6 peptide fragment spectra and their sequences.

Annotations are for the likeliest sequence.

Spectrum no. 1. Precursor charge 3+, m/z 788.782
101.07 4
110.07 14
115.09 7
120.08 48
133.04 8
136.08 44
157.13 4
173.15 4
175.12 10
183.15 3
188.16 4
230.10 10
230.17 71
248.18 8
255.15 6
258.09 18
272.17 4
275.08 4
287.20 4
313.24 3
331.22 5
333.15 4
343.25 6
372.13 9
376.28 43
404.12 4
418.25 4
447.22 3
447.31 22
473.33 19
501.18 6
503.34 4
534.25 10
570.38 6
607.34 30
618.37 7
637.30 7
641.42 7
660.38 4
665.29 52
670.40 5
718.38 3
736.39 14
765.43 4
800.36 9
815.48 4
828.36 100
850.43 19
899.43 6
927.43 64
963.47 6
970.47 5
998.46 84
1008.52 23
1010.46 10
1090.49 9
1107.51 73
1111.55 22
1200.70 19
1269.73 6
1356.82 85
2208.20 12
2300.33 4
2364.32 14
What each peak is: y_1 +R at 175.12 | y_2 +P at 272.17 | y_5 +LQF at 660.38 | y_9 at 1356.82 | b_1 +(tmt)-T at 331.22 | b_2 +S at 418.25 | b_4 +LS at 618.37 | b_5 +F at 765.43 | b_7 +QD at 1008.52 | y_2-NH3 at 255.15 | y_9-NH3^2 at 670.40 | a_3 at 503.34 | p at 2364.32 | Q immonium at 101.07 | F immonium at 120.08 | whole tag at 230.17
Potential peptides: {"(tmt)-TSLSFQDPK(tmt)LELQFPR": "very strong, 99%"}
Modifications: a TMT 6/10/11-plex tag on the N-terminus and a TMT 6/10/11-plex tag on K9 | Elemental formula: C103[13C]8H176N24[15N]2O30 | Monoisotopic mass: 2363.3255 Da

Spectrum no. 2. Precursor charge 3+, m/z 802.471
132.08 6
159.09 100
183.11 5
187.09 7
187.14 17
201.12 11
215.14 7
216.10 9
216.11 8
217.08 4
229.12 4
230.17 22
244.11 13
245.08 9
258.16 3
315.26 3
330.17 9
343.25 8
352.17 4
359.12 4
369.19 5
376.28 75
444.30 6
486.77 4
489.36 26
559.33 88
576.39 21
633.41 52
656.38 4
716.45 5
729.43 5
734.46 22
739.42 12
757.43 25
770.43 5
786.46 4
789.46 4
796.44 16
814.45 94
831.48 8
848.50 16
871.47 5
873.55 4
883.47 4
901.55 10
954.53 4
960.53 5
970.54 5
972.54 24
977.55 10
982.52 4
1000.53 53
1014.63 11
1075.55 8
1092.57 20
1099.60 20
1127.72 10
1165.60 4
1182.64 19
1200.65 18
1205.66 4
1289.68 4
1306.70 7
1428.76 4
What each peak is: y_7 at 789.46 | y_11 at 1165.60 | b_4 at 901.55 | b_5 +L at 1014.63 | b_6 +L at 1127.72 | b_12-H2O^2 at 848.50 | a_4 at 873.55 | whole tag at 230.17
Potential peptides: {"(tmt)-K(tmt)ANELLLSTGMPGSFLIR": "strong, 90%"}
Modifications: a TMT 6/10/11-plex tag on the N-terminus and a TMT 6/10/11-plex tag on K1 | Elemental formula: C103[13C]8H187N25[15N]2O29S | Monoisotopic mass: 2404.3918 Da

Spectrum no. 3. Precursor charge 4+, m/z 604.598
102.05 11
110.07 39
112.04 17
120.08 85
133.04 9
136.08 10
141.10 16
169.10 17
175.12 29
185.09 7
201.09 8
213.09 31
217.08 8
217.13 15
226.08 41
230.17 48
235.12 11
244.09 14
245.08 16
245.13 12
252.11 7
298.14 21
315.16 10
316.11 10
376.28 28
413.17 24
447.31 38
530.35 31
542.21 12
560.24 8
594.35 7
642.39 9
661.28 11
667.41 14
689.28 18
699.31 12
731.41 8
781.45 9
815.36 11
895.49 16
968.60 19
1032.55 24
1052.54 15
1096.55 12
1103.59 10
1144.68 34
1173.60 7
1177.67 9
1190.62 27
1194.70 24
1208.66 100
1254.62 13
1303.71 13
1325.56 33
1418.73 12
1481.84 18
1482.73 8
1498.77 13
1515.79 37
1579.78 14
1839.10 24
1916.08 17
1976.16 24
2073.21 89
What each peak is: y_1 +R at 175.12 | y_6 at 642.39 | y_9 +GIR at 968.60 | y_11 +PE at 1194.70 | y_14 +SSL at 1481.84 | y_15 +K(tmt) at 1839.10 | y_16 +H at 1976.16 | y_17 +P at 2073.21 | b_2 +(ac)-SN at 244.09 | y_11-NH3 at 1177.67 | b_2-H2O at 226.08 | a_1 at 102.05 | a_3 at 315.16 | H immonium at 110.07 | whole tag at 230.17
Potential peptides: {"(ac)-SNVPHK(tmt)SSLPEGIRPGTVLR": "strong, 90%"}
Modifications: acetylation on the N-terminus and a TMT 6/10/11-plex tag on K6 | Elemental formula: C103[13C]4H180N31[15N]O31 | Monoisotopic mass: 2414.3597 Da

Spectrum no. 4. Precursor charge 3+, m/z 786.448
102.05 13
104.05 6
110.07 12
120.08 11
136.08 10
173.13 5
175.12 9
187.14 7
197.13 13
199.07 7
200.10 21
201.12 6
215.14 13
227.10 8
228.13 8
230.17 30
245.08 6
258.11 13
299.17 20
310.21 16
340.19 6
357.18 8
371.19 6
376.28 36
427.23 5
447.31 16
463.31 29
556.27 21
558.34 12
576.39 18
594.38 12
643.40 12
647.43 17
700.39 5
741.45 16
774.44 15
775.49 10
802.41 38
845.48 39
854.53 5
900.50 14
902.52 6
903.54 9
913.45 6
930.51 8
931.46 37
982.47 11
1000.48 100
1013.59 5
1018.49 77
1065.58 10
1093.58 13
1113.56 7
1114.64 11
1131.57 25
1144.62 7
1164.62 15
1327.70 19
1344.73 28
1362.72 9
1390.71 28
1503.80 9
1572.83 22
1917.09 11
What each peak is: y_1 +R at 175.12 | y_6 at 700.39 | y_8 +LS at 900.50 | y_9 +L at 1013.59 | y_10 +T at 1114.64 | b_5 at 643.40 | b_6 +M at 774.44 | b_7 +A at 845.48 | b_10 +IAD at 1144.62 | b_12 +VT at 1344.73 | M immonium at 104.05 | H immonium at 110.07 | F immonium at 120.08 | whole tag at 230.17
Potential peptides: {"(tmt)-VGLSGMAIADVTLLSGFHALR": "strong, 90%"}
Modifications: a TMT 6/10/11-plex tag on the N-terminus | Elemental formula: C103[13C]4H178N27[15N]O29S | Monoisotopic mass: 2356.3140 Da

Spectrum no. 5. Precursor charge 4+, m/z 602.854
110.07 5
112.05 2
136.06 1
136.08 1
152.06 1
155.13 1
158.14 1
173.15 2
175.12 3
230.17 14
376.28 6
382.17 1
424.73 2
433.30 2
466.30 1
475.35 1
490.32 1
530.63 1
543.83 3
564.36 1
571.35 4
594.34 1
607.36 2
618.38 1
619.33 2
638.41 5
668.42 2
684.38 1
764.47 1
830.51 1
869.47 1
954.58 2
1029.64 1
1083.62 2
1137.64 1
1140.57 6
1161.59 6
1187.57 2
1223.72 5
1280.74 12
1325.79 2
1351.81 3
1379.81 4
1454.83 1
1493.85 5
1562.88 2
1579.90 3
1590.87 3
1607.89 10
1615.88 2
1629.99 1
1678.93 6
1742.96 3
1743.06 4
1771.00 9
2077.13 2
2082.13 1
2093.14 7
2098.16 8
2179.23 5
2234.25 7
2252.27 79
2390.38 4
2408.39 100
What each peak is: y_1 +K(tmt) at 376.28 | y_2 +V at 475.35 | y_3 +Y at 638.41 | y_7 at 1325.79 | y_8 +E at 1454.83 | b_4 at 954.58 | b_5 +E at 1083.62 | b_9 at 1771.00 | p at 2408.39 | H immonium at 110.07 | Y immonium at 136.08 | whole tag at 230.17
Potential peptides: {"(tmt)-TEK(tmt)HESQK(tmt)DYVK(tmt)": "strong, 90%"}
Modifications: a TMT 6/10/11-plex tag on the N-terminus, a TMT 6/10/11-plex tag on K3, a TMT 6/10/11-plex tag on K8 and a TMT 6/10/11-plex tag on K12 | Elemental formula: C96[13C]16H182N22[15N]4O31 | Monoisotopic mass: 2407.3882 Da

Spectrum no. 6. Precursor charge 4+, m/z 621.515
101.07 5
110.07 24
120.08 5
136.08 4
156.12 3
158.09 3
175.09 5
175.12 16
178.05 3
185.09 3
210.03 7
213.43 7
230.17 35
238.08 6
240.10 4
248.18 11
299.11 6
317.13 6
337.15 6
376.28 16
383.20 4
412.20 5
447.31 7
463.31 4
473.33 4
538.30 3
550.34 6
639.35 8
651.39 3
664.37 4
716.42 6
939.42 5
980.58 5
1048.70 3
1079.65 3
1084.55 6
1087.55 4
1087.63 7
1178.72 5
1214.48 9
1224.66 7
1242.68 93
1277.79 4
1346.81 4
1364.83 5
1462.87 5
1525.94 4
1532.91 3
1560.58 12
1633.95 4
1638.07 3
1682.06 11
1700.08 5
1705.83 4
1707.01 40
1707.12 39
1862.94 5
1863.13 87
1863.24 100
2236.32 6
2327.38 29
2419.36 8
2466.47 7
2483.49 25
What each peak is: y_1 +R at 175.12 | y_4 +YLS at 538.30 | y_5 +T at 639.35 | b_3 +(tmt)-RYD at 664.37 | b_5 +C(cam)D at 939.42 | b_7 +C(cam)D at 1214.48 | b_10 +C(cam)AD at 1560.58 | y_1-NH3 at 158.09 | H immonium at 110.07 | F immonium at 120.08 | Y immonium at 136.08 | whole tag at 230.17
Potential peptides: {"(tmt)-RYDC(cam)DC(cam)DC(cam)ADFHTYLSR": "strong, 90%"}
Modifications: a TMT 6/10/11-plex tag on the N-terminus, carbamidomethylation on C4, carbamidomethylation on C6 and carbamidomethylation on C8 | Elemental formula: C100[13C]4H152N29[15N]O35S3 | Monoisotopic mass: 2482.0303 Da

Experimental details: The analysed material came from Homo sapiens. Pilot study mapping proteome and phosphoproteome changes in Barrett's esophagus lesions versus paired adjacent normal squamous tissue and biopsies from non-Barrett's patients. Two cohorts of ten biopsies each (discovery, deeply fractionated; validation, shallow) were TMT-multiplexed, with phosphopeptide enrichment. Enzyme: trypsin. The instrument in this experiment was Q Exactive HF-X. Charge deconvolution was applied to those fragments whose charge was readable.